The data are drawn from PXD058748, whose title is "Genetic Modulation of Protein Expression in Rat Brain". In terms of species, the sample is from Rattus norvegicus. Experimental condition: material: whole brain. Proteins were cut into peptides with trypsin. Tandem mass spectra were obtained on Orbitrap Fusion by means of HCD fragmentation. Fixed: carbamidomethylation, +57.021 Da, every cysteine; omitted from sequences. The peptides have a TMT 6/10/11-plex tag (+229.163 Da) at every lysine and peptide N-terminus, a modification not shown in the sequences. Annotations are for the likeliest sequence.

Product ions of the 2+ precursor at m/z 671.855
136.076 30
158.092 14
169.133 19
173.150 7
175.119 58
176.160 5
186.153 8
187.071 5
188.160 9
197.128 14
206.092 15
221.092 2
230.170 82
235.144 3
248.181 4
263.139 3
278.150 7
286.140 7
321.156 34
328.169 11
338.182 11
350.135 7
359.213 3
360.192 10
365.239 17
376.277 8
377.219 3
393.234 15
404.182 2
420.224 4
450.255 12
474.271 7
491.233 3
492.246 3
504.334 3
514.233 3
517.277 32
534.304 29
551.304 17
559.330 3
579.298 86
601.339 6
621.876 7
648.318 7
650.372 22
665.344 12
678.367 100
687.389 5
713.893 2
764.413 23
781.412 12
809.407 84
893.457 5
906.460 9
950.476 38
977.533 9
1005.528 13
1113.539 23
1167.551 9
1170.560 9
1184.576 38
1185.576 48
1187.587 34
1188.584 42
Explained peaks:
ion	m/z
imm(Y)	136.076
y1-NH3	158.092
internal PV-CO	169.133
y1	175.119
internal GE	187.071
internal PV	197.128
cleaved tag	230.170
internal VY-CO	235.144
internal VY	263.139
internal GEV	286.140
y2-NH3	321.156
internal VMP	328.169
y2	338.182
internal PVY	360.192
a1	365.239
b1	393.234
y3-NH3	420.224
b2	450.255
internal MPVY	491.233
y4-NH3	517.277
y4	534.304
a3	551.304
b3	579.298
y5-NH3	648.318
a4	650.372
y5	665.344
b4	678.367
y6	764.413
a5	781.412
b5	809.407
y7	893.457
b6	906.460
y8	950.476
a7	977.533
b7	1005.528
Best match: YGEVMPVYR
Match probability: 0.99
Monoisotopic mass: 1341.6954 Da | Backbone bonds with an ion: 8 of 8 | Source protein: GOLD domain-containing protein (Tmed8, A0ABK0M1P8) | Location: 274-282 | Species: Rattus norvegicus | Measured neutral mass: 1341.695 Da